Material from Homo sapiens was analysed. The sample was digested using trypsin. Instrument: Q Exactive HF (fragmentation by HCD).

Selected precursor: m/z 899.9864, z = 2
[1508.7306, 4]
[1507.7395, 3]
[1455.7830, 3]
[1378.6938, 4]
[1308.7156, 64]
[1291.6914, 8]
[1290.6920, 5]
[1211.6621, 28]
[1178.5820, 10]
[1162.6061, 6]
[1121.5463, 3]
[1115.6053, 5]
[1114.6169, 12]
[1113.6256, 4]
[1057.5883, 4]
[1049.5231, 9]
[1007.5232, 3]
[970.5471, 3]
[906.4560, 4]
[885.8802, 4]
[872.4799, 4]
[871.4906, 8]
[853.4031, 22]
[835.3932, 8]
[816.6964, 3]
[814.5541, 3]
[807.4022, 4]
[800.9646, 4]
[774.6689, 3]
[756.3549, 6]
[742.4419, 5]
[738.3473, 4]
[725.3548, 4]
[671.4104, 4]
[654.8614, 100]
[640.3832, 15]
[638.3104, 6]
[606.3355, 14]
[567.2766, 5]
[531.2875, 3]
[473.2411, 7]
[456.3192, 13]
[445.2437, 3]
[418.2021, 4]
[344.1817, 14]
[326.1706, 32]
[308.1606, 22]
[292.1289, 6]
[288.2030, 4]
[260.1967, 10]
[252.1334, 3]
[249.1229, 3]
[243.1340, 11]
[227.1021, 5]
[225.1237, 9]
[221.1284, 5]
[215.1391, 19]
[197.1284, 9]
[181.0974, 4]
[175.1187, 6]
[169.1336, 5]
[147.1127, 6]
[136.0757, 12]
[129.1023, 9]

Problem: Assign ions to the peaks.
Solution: y1 = 147.11; y2 = 260.20; y4 = 456.32; y6 = 671.41; y7 = 742.44; y8 = 871.49; y10 = 1057.59; y11 = 1114.62; y12 = 1211.66; y12++ = 606.34; y13 = 1308.72; y13++ = 654.86; y14 = 1455.78; b2 = 243.13; b3 = 344.18; y1-H2O = 129.10; y13-NH3 = 1291.69; b2-H2O = 225.12; b3-H2O = 326.17; b4-H2O = 473.24; a2 = 215.14; int(PV-CO) = 169.13; int(PV) = 197.13; int(TF-CO) = 221.13; int(TF) = 249.12; int(PPG) = 252.13; int(PPGSVE) = 567.28

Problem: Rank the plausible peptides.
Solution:
1. EITFPPGSVEASQPVLK (near certain, 99%)

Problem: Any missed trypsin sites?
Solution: Zero missed sites.

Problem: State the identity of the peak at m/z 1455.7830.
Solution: Peak m/z 1455.7830 -> y14: the last 14 residues (FPPGSVEASQPVLK), charge 1+.

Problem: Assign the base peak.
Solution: The signal at m/z 654.8614 is annotated y13++: the last 13 residues (PPGSVEASQPVLK), charge 2+.